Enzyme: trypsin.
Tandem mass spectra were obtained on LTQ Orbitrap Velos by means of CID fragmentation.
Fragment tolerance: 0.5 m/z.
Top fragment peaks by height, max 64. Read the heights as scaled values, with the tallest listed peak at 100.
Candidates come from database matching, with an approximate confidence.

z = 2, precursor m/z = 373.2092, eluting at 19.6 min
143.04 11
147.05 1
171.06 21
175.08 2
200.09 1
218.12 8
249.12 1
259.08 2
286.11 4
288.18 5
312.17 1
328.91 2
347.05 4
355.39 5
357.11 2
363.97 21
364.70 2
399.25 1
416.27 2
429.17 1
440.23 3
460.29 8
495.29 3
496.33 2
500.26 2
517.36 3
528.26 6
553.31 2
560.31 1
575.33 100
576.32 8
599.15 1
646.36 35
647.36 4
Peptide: LGDLEAK (confidence 0.45) / IGDIEAK (confidence 0.45)
Fragment assignments, taking the likeliest candidate: a2 (143.04), y1 (147.05), b2 (171.06), y2 (218.12), b3 (286.11), y5^2 (288.18), y3 (347.05), p-18^2 (363.97), b4 (399.25), y4 (460.29), b5 (528.26), y5 (575.33), y5 M+1 (576.32)